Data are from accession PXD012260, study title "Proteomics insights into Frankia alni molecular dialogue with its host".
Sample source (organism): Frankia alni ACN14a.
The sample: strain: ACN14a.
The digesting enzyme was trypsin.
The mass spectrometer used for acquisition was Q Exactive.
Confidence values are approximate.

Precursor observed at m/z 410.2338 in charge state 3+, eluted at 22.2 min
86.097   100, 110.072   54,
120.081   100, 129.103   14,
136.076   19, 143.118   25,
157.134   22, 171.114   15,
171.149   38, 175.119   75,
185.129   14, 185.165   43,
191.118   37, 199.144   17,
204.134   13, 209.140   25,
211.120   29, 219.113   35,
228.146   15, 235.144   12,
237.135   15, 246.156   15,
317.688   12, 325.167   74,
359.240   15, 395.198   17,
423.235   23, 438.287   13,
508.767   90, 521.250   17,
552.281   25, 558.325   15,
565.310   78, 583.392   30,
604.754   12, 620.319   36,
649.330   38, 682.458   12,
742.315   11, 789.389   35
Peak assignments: y1+ +R = 175.119; y7+ = 789.389; y7++ = 395.198; y9++ +AR = 508.767; y10++ +L = 565.310; a2+ = 185.165; immonium L/I = 86.097; immonium Y = 136.076
Best match: VLARPPAAYDR
P(correct): 90%
Modifications: none; Formula: C55H89N17O15; Calculated monoisotopic mass: 1227.6724 Da; Explained intensity: 36%; Bonds covered: 4 of 10; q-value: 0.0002; Protein: HD domain-containing protein (FRAAL0928, Q0RS71)